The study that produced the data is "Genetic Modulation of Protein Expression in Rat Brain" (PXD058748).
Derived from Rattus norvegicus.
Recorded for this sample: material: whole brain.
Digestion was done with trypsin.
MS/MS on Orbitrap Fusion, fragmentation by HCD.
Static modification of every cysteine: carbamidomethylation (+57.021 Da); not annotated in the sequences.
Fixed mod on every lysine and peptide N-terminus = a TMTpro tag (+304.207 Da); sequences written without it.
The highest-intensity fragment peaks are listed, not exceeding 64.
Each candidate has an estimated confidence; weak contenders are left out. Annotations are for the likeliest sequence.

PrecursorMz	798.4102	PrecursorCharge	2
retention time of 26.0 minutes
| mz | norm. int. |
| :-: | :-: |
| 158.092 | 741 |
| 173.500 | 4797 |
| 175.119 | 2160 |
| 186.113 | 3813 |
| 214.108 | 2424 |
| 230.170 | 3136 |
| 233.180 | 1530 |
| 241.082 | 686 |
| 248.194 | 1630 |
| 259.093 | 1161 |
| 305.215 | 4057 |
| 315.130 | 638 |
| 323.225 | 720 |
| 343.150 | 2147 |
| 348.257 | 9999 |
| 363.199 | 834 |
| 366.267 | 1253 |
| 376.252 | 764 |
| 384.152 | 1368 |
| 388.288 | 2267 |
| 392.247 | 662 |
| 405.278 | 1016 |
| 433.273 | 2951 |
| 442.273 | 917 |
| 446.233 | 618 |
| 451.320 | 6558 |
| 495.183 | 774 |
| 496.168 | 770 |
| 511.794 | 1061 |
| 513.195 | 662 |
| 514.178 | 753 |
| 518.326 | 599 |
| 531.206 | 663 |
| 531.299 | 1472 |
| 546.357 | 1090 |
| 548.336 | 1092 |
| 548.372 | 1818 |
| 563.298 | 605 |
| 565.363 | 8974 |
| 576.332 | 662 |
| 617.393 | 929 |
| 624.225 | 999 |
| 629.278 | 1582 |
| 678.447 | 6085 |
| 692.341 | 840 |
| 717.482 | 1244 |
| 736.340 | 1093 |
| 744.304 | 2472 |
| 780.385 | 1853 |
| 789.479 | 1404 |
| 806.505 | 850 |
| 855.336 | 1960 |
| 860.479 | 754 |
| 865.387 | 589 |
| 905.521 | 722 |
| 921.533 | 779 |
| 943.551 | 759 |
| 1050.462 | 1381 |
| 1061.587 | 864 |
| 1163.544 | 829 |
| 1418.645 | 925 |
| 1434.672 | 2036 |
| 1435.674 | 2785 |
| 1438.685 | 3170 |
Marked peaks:
y1-NH3	158.092
y1	175.119
whole tag	305.215
a1	405.278
b1	433.273
b2	546.357
b3	617.393
y6	736.340
b5	860.479
y7	865.387
y9	1050.462
y10	1163.544
Peptide call: QIANELNSSCR (0.90)
Chemical formula: C58[13C]7H111N19[15N]2O23S
Share of listed intensity explained: 15%
Residues whose order the peaks leave open: L6-C10